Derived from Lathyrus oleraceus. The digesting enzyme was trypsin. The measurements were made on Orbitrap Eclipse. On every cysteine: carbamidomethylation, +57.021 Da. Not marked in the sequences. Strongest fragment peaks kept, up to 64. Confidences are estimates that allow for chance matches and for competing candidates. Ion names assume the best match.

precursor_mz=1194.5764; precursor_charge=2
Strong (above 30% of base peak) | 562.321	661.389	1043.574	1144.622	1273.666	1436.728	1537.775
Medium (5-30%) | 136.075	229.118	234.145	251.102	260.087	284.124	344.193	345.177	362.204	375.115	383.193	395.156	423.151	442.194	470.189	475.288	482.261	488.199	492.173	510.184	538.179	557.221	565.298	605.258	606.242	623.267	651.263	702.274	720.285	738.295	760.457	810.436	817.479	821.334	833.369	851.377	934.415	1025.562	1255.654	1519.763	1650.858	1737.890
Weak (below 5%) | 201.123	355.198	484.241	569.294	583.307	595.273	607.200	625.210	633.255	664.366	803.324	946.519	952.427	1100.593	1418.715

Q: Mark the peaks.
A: 234.15 y2 +SK | 362.20 y3 +Q | 475.29 y4 +L | 562.32 y5 +S | 661.39 y6 +V | 760.46 y7 +V | 817.48 y8 +G | 946.52 y9 +E | 1043.57 y10 +P | 1144.62 y11 +T | 1273.67 y12 +E | 1436.73 y13 +Y | 1537.78 y14 +T | 1650.86 y15 +L | 1737.89 y16 +S | 229.12 b2 +LD | 488.20 b5 +SGD | 651.26 b6 +Y | 738.30 b7 +S | 851.38 b8 +L | 952.43 b9 +T | 344.19 y3-H2O | 345.18 y3-NH3 | 1025.56 y10-H2O | 1255.65 y12-H2O | 1418.72 y13-H2O | 1519.76 y14-H2O | 470.19 b5-H2O | 633.26 b6-H2O | 720.29 b7-H2O | 833.37 b8-H2O | 934.42 b9-H2O | 201.12 a2 | 623.27 a6 | 251.10 internal-YS | 260.09 internal-DSG | 284.12 internal-PEG | 375.12 internal-DSGD | 383.19 internal-PEGV | 423.15 internal-SGDY | 482.26 internal-PEGVV | 569.29 internal-PEGVVS | 136.08 Y immonium

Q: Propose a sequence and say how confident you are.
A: LDSGDYSLTYETPEGVVSLQSK (confidence 99%)

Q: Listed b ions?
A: b2, b5, b6, b7, b8 and b9.

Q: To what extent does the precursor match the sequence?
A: +0.1 ppm, based on a calculated m/z of 1194.5763.